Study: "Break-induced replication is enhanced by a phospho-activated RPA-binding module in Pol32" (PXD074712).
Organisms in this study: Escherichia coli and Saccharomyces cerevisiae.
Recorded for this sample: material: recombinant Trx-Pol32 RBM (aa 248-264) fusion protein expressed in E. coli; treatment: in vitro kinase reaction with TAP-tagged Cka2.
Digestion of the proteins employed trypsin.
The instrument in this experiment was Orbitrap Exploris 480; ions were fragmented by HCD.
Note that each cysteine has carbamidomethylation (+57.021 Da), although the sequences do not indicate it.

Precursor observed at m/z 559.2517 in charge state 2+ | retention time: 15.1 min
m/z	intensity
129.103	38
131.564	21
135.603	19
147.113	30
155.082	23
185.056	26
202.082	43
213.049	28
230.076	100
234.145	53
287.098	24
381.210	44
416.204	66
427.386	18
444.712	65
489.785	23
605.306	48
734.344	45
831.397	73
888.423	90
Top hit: NDGPESHFSK
Confidence: 0.99
Runners-up: none
Elemental formula: C47H68N14O18; Calculated monoisotopic mass: 1116.4836 Da; Precursor error: +4.7 ppm; Bond coverage: 7 of 9; Species: Escherichia coli
Assignments:
129.103	38	y1-H2O+
131.564	21	n/a
135.603	19	n/a
147.113	30	y1+
155.082	23	int(GP)
185.056	26	n/a
202.082	43	a2+
213.049	28	b2-NH3+
230.076	100	b2+
234.145	53	y2+
287.098	24	b3+
381.210	44	y3+
416.204	66	y7++
427.386	18	n/a
444.712	65	y8++
489.785	23	n/a
605.306	48	y5+
734.344	45	y6+
831.397	73	y7+
888.423	90	y8+